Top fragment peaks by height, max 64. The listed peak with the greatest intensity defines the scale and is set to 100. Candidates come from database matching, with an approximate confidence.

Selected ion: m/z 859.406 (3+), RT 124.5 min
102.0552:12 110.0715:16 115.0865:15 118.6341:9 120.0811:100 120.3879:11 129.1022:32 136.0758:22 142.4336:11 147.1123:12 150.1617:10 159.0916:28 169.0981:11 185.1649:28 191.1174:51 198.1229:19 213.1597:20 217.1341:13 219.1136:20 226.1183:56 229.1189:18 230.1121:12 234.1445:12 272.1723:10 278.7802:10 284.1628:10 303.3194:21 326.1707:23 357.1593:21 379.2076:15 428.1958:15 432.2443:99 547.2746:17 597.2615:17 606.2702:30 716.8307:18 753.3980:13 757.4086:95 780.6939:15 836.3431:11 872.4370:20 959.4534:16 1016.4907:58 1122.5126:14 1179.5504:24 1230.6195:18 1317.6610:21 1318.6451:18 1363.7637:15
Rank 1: AFPQMVFDHWSTLGSDPLDPTSK
Reliability: 0.99
Could also be: none
Mods: none
Intensity explained: 68%
Backbone bonds with an ion: 11 of 22
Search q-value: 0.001
Neutral mass: 2575.196 Da
Cleavage: one end was not made by the enzyme
Order not shown by the fragments: A1-F2, P3-W10, T12-L13, P17-L18, P20-T21
Assignments: {"110.0715": "H immonium", "120.0811": "F immonium", "129.1022": "y1-H2O", "147.1123": "y1", "159.0916": "y3-H2O^2+", "191.1174": "a2", "198.1229": "int PQ-CO", "219.1136": "b2", "226.1183": "int PQ", "229.1189": "int LD", "234.1445": "y2", "326.1707": "int DPL", "357.1593": "int PQM", "379.2076": "y7^2+", "432.2443": "y4", "547.2746": "y5", "757.4086": "y7", "872.4370": "y8", "959.4534": "y9", "1016.4907": "y10", "1122.5126": "y20-NH3^2+", "1179.5504": "y21^2+", "1230.6195": "y12", "1317.6610": "y13"}

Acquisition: Digestion was done with trypsin. Precursor fragmentation: HCD.